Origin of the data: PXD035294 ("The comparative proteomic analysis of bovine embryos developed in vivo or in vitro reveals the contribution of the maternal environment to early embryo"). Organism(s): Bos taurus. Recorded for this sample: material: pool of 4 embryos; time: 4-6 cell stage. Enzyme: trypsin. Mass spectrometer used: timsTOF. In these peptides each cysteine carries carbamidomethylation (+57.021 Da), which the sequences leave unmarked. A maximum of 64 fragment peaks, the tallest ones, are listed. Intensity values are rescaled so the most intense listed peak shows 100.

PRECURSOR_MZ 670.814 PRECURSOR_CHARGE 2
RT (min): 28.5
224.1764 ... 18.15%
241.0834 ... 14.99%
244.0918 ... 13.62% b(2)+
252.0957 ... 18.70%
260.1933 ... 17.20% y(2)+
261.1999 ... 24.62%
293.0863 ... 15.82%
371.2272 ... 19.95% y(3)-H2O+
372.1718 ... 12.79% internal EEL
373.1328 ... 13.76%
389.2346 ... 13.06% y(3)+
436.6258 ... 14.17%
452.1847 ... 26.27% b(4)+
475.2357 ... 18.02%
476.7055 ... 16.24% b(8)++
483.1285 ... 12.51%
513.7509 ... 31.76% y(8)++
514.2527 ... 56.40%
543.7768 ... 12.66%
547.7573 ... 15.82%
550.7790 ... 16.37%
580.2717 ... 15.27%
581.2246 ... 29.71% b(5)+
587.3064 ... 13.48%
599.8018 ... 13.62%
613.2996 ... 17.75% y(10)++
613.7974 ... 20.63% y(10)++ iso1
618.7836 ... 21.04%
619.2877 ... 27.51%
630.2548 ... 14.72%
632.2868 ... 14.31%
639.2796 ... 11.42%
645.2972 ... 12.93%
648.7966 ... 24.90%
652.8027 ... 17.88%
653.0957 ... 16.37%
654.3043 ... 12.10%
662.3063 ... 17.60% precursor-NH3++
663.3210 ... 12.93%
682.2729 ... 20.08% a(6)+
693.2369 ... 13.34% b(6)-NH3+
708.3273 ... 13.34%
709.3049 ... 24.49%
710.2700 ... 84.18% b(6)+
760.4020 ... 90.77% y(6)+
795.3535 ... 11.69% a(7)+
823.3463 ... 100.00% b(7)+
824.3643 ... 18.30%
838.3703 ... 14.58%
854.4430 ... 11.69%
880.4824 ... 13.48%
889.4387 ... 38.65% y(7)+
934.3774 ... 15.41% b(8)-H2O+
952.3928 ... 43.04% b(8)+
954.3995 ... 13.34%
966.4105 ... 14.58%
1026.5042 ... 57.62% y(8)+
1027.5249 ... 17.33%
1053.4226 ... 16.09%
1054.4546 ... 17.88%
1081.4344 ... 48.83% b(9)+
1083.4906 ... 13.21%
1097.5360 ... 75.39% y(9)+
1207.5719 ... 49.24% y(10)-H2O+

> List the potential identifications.
DQAHEELEELK
Chance of being right: 0.99
Other possibilities: n/a

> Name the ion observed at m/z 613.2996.
Peak m/z 613.2996 -> y(10)++: the last 10 residues (QAHEELEELK), charge 2+.